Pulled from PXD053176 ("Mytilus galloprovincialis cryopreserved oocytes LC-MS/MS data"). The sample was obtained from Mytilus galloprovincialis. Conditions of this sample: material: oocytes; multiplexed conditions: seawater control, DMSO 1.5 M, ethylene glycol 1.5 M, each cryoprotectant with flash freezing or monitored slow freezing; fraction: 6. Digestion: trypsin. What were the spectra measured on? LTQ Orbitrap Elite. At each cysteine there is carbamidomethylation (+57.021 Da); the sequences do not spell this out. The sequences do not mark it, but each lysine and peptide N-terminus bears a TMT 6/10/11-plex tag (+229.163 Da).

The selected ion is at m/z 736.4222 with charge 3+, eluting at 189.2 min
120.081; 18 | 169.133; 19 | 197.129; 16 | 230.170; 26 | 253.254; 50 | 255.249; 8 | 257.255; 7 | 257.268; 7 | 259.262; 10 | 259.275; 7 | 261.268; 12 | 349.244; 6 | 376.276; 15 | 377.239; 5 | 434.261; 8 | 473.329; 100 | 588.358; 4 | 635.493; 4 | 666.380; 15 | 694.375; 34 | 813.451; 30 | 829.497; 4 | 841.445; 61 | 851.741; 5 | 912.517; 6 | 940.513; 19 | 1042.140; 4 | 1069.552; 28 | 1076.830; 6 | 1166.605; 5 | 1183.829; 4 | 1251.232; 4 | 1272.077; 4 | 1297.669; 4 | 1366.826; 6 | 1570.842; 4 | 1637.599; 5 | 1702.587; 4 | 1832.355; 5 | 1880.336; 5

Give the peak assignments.
120.081 -> Imm-F | 169.133 -> internal PV-CO | 197.129 -> internal PV | 230.170 -> cleaved tag | 349.244 -> a1 | 376.276 -> y1 | 377.239 -> b1 | 434.261 -> b2 | 473.329 -> y2 | 588.358 -> y3 | 666.380 -> a4 | 694.375 -> b4 | 813.451 -> a5 | 829.497 -> y6 | 841.445 -> b5 | 912.517 -> a6 | 940.513 -> b6 | 1069.552 -> b7 | 1166.605 -> b8 | 1366.826 -> y11

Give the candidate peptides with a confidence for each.
1. FGPYFVEPVIAGLDPK - 99%

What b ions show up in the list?
b1, b2, b4, b5, b6, b7 and b8.

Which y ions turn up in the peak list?
y1, y2, y3, y6 and y11.

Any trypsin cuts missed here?
No, none.